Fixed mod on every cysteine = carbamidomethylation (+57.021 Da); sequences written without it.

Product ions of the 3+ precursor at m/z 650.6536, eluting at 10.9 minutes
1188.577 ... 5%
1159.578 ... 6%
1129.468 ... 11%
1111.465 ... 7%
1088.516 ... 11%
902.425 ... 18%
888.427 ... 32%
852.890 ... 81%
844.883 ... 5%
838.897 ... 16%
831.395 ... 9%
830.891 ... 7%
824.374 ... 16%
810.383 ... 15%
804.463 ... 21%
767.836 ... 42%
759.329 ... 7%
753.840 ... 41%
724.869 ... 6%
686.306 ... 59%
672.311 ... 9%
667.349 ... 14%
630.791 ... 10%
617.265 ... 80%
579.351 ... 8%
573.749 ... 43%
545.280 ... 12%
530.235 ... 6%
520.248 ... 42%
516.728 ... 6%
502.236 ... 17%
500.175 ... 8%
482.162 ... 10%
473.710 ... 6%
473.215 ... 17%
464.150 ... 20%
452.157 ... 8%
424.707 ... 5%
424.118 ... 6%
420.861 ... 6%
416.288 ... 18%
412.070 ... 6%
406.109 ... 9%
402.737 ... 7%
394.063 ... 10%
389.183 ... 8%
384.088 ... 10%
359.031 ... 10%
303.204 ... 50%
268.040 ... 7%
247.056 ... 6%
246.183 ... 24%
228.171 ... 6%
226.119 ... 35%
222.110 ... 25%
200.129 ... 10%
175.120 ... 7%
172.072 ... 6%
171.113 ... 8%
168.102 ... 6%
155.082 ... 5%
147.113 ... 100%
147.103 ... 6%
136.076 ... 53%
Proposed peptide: GGGSSRN[+0.9840]GRDSNPQYLGVK 99%
Modified residues: deamidation on N7; Chemical formula: C79H128N28O30; Calculated monoisotopic mass: 1948.9351 Da; Explained intensity: 64%; Protein: Large ribosomal subunit protein bL27 (rpmA, A0A0K2G8Y6); Order not fixed by the main ion series: S4-R6, G8-D10, P13-Q14
Peak labels: immonium Y = 136.076; y1 = 147.113; int. LG = 171.113; b3 = 172.072; int. PQ = 226.119; y2-H2O = 228.171; y2 = 246.183; y3 = 303.204; int. PQY = 389.183; y7^2+ = 402.737; y4 = 416.288; b10^2+ = 473.215; b6 = 502.236; b11^2+ = 516.728; b12^2+ = 573.749; y5 = 579.351; b7 = 617.265; y12^2+ = 667.349; b14^2+ = 686.306; y13^2+ = 724.869; b15-NH3^2+ = 759.329; b15^2+ = 767.836; y7 = 804.463; b16^2+ = 824.374; b17^2+ = 852.890; b18^2+ = 902.425; b12-NH3 = 1129.468

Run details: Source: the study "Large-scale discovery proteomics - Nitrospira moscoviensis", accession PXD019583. Taxonomy: Nitrospira moscoviensis. Conditions of this sample: strain: M-1; genome: NZ_CP011801.1; material: cells; medium: NOB mineral salts medium with nitrite; setting: membrane bioreactor, steady state; extract: membrane protein fraction (DDM solubilised). The proteins were cleaved with trypsin. MS instrument: Q Exactive.